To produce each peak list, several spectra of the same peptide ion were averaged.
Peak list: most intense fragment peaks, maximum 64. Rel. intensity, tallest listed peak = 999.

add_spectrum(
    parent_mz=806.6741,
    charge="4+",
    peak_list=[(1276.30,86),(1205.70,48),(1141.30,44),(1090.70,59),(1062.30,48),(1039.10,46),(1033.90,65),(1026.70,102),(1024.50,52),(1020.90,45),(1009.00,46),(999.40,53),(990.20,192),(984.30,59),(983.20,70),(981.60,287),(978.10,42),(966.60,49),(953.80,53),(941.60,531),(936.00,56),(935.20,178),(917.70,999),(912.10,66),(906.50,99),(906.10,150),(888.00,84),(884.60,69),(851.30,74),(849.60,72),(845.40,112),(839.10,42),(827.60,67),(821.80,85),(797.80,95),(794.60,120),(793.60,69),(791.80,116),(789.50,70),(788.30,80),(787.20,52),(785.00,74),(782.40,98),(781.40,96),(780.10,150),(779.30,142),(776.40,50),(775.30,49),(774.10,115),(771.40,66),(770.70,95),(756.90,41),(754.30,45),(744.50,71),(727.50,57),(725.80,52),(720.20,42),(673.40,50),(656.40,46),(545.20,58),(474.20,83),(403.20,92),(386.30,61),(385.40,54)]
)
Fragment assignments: y3 = 403.20 | y4 = 474.20 | y5 = 545.20 | y6 = 673.40 | y7 = 744.50 | b18++ = 990.20 | b20++ = 1062.30 | b21++ = 1090.70 | b22++ = 1141.30 | b26++ = 1276.30 | b28+++ = 917.70 | y3-NH3 = 386.30 | y6-NH3 = 656.40 | a8 = 782.40 | b16++ or y27+++ = 906.10
Putative peptide: IPAINEDGLFYLITHLPASGGTGAAAQAAQQK, probability 90%
Intensity explained: 33% | Residues whose order the peaks leave open: I1-A18, S19-G20, G23-A25, Q30-K32

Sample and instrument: Organism of origin: Schizosaccharomyces pombe. MS2 fragmentation method: CID. Low-resolution MS/MS; allow 0.5 m/z on fragment masses.